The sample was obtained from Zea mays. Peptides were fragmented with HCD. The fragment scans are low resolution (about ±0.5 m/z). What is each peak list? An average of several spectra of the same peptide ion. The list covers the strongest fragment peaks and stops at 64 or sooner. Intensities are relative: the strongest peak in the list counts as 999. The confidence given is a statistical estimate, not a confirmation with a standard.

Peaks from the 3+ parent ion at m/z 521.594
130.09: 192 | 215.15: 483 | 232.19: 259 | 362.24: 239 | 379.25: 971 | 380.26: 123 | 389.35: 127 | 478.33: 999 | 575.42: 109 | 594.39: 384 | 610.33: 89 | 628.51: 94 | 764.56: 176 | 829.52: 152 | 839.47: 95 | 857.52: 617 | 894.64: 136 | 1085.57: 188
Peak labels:
232.19 → y2 +GR
379.25 → y3 +F
478.33 → y4 +V
894.64 → y8
857.52 → b7
1085.57 → b9 +ID
215.15 → y2-NH3
362.24 → y3-NH3
575.42 → y5-H2O
389.35 → b3-H2O
839.47 → b7-H2O
380.26 → y3 isotope
Assignment: KYDVYMGIDVFGR [90%]
Modifications: none
Chemical formula: C72H107N17O20S
Calculated monoisotopic mass: 1561.7599 Da
Matched intensity: 80%
Bonds covered: 5 of 12
Residues the ladder does not order: K1-Y5, M6-G7, I8-D9, G12-R13